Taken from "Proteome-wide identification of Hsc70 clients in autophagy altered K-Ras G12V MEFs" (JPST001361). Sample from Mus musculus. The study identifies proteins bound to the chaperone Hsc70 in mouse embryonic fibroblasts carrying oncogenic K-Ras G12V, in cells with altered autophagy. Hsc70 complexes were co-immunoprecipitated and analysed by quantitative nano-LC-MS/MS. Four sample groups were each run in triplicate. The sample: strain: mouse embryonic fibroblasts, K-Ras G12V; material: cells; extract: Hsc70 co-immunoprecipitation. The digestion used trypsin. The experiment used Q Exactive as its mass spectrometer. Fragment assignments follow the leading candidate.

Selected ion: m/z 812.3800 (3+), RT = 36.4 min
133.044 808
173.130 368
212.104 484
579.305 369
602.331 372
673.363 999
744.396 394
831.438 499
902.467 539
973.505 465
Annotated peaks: Imm-C(cam) at 133.044, PN internal at 212.104, y12^2+ at 579.305, y5 at 602.331, y6 at 673.363, y7 at 744.396, y8 at 831.438, y9 at 902.467, y10 at 973.505
ID: SVC[+57.0215]PGTSGFSSPNPSAASAAAQEVR
Confidence in the match: 90%
Runners-up: nothing close
Error: -0.1 ppm
Matched intensity: 93%
Bonds covered: 7 of 24
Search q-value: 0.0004
Source protein: Cullin-4B (Cul4b, A2A432)
Location: 72-96